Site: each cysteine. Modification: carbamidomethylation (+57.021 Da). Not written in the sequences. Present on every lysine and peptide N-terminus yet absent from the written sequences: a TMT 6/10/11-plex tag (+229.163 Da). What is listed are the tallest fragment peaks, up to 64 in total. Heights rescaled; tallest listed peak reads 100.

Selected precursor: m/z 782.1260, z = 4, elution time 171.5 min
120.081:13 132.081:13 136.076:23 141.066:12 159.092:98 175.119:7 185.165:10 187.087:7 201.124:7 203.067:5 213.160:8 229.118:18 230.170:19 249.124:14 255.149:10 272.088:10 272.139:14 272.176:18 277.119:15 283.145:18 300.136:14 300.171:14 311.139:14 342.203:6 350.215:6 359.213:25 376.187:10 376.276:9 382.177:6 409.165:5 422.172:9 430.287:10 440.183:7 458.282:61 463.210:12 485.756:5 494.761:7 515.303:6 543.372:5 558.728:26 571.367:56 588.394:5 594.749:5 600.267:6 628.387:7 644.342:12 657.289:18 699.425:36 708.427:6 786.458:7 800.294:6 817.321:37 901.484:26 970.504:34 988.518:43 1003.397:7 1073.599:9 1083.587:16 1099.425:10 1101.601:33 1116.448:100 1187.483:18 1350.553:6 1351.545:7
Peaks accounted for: 175.119: y(1) +R, 463.210: y(3) +CQ, 600.267: y(4) +H, 657.289: y(5) +G, 817.321: y(6) +C, 409.165: y(6)^2, 1003.397: y(7) +W, 1116.448: y(8) +P[Oxidation], 558.728: y(8)^2, 1187.483: y(9) +A, 1350.553: y(10) +Y, 359.213: b(1) +E, 458.282: b(2) +V, 571.367: b(3) +I, 699.425: b(4) +Q, 786.458: b(5) +S, 901.484: b(6) +D, 988.518: b(7) +S, 1101.601: b(8) +L, 800.294: y(6)-17, 1099.425: y(8)-17, 970.504: b(7)-18, 1083.587: b(8)-18, 430.287: a(2), 543.372: a(3), 1073.599: a(8), 185.165: int VI-28, 201.124: int SL, 203.067: int SD, 213.160: int VI, 229.118: int VE, 249.124: int EF-28, 272.139: int P[Oxidation]W-28, 272.176: int LW-28, 277.119: int EF, 283.145: int FY-28, 300.136: int P[Oxidation]W, 300.171: int LW, 311.139: int FY, 342.203: int LVE, 376.187: int VEF, 382.177: int FYA, 422.172: int EFY-18, 440.183: int EFY, 120.081: imm. F, 136.076: imm. Y, 159.092: imm. W, 230.170: tag ion, 1351.545: y(10) iso1
Plausible peptides:
* EVIQSDSLWLVEFYAP[Oxidation]WCGHCQR	fairly high, 85%
Modified residues: oxidation on P16
Elemental formula: C138[13C]4H206N35[15N]O40S2
Calculated mass: 3124.4738 Da
Precursor mass error: +0.3 ppm
Share of listed intensity explained: 89%
Backbone bonds with an ion: 17 of 22
Protein: Protein disulfide-isomerase A6 (PDIA6, Q15084)
Organism: Homo sapiens
Measured neutral mass: 3124.475 Da

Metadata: Taxon: Homo sapiens. Experimental condition: material: lung tissue; clinical group: never-smoker lung adenocarcinoma without EGFR or ALK alteration; extract: tryptic peptides, high-pH reversed-phase fraction, global proteome; fraction: 3. The peptides result from digestion with trypsin. Note that the data were acquired on Q Exactive with HCD fragmentation.